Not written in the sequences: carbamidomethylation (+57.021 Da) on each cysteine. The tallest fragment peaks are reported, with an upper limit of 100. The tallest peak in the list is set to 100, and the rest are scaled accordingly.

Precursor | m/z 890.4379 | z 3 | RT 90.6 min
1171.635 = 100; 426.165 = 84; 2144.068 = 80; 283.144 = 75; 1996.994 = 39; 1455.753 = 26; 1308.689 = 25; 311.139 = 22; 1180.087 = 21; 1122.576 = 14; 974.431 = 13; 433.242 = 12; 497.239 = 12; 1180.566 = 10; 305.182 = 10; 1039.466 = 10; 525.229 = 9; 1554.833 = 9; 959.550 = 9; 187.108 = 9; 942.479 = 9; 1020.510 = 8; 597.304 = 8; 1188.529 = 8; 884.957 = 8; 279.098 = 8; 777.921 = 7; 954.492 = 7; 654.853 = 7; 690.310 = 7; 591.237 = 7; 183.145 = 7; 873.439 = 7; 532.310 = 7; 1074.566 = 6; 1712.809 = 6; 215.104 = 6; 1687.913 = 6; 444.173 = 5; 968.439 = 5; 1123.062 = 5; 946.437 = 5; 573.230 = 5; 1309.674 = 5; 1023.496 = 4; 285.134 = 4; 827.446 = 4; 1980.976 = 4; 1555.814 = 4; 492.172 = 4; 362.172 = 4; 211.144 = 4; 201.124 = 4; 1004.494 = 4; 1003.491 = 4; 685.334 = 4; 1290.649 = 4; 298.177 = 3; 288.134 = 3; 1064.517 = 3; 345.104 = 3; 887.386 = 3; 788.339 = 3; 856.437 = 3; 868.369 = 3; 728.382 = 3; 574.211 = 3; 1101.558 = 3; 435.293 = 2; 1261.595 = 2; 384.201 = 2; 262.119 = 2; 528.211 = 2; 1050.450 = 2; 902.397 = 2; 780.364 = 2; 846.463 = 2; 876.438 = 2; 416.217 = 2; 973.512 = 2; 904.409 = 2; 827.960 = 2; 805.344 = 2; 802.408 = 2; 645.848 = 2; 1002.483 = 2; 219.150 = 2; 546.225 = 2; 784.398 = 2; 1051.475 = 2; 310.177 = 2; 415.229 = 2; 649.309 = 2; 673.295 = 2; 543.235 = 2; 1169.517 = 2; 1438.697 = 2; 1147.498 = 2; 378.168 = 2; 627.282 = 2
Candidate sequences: {"FYDVFNDDVVFHPDLNSLVQSAK": "99%"}
Modified residues: none; Precursor mass error: +4.1 ppm; Explained intensity: 62%; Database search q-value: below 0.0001; Taxon: Sordaria macrospora; Neutral mass: 2668.292 Da
Assignments: 305.182 -> y3, 433.242 -> y4, 532.310 -> y5, 846.463 -> y8, 959.550 -> y9, 1074.566 -> y10, 1171.635 -> y11, 1308.689 -> y12, 654.853 -> y12++, 1455.753 -> y13, 728.382 -> y13++, 1554.833 -> y14, 777.921 -> y14++, 827.446 -> y15++, 884.957 -> y16++, 942.479 -> y17++, 1122.576 -> y20++, 1180.087 -> y21++, 1261.595 -> y22++, 311.139 -> b2, 426.165 -> b3, 525.229 -> b4, 201.124 -> y2-NH3, 415.229 -> y4-H2O, 416.217 -> y4-NH3, 645.848 -> y12-H2O++, 876.438 -> y16-NH3++, 1980.976 -> y18-NH3, 1064.517 -> y19-NH3++, 283.144 -> a2, 497.239 -> a4, 187.108 -> int(DV-CO), 215.104 -> int(DV), 262.119 -> int(FN), 279.098 -> int(YD), 285.134 -> int(FH), 345.104 -> int(NDD), 362.172 -> int(DVF), 378.168 -> int(YDV), 384.201 -> int(VFH), 444.173 -> int(NDDV), 492.172 -> int(FNDD)

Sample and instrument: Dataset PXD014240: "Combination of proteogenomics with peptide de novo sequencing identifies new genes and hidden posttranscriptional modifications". Biological source: Sordaria macrospora. Conditions of this sample: strain: R19027 (wild type); genotype: wild type; genome: PRJNA391581; material: mycelium; time: 7 days; medium: BMM liquid medium; method: trypsin digestion, pH 8. Protease for the digest: trypsin.